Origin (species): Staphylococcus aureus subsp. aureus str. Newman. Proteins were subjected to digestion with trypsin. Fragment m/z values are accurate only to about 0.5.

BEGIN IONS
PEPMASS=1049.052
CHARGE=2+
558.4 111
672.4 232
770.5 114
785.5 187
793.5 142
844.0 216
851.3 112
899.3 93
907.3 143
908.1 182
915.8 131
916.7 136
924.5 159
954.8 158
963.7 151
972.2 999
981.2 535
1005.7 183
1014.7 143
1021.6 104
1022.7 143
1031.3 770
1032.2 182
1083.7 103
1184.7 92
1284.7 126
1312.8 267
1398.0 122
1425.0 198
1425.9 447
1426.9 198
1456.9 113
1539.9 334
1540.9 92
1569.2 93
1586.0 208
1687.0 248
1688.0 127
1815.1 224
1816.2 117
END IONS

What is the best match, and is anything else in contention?
K(+8)LFDEFR(+10)ETQINFQQK(+8)
Reliability: confident

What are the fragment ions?
b15++ or y15-H2O++ 972.2
y15++ 981.2
b11 1425.9
b12 1539.9
b10 1312.8
b13 1687.0
y5 672.4
b14 1815.1
b13++ 844.0
y12 1586.0
b11 13C 1426.9
y6 785.5
b14++ 908.1
y14++ 924.5
b7 954.8
y8 1014.7
y12++ 793.5
y14-H2O++ 915.8
b13 13C 1688.0
a10 1284.7
b14 13C 1816.2
b6-H2O 770.5
y11 1456.9
y13++ 851.3
y4 558.4
b8 1083.7
b9 1184.7
b12 13C 1540.9

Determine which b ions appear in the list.
b7, b8, b9, b10, b11, b12, b13 and b14.

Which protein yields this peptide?
UPF0342 protein NWMN_1737 (NWMN_1737, A6QI27), residues 40 to 55.